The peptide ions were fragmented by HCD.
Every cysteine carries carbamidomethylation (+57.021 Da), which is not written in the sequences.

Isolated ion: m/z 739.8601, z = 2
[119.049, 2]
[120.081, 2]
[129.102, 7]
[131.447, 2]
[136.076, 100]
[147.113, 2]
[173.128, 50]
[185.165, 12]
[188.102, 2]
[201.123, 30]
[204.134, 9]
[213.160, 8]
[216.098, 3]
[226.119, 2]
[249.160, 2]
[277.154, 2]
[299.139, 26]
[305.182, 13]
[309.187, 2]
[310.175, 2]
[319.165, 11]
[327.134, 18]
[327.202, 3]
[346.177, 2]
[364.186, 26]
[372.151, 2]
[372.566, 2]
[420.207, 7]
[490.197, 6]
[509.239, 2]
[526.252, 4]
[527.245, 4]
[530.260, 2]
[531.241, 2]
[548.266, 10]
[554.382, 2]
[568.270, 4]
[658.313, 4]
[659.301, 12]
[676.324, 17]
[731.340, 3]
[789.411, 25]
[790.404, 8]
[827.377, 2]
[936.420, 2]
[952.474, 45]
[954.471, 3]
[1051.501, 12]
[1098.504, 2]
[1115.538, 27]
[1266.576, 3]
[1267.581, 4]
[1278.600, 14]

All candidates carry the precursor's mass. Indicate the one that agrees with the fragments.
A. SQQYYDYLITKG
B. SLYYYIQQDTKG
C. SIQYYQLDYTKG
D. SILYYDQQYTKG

The answer is B. How many b and y ions does each candidate match? 3 for A, 12 for B, 4 for C and 4 for D.

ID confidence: 99%
Ions assigned: immonium Y at 136.076, a2 at 173.128, b2 at 201.123, y2 at 204.134, int LY-CO at 249.160, int LY at 277.154, int YY-CO at 299.139, y3 at 305.182, int YY at 327.134, b3-H2O at 346.177, b3 at 364.186, int QQD at 372.151, y4 at 420.207, int YYY at 490.197, b4-H2O at 509.239, b4 at 527.245, y5-H2O at 530.260, y5-NH3 at 531.241, y5 at 548.266, y6-H2O at 658.313, y6-NH3 at 659.301, y6 at 676.324, precursor-NH3++ at 731.340, y7 at 789.411, y8 at 952.474, y9-NH3 at 1098.504, y9 at 1115.538, y10 at 1278.600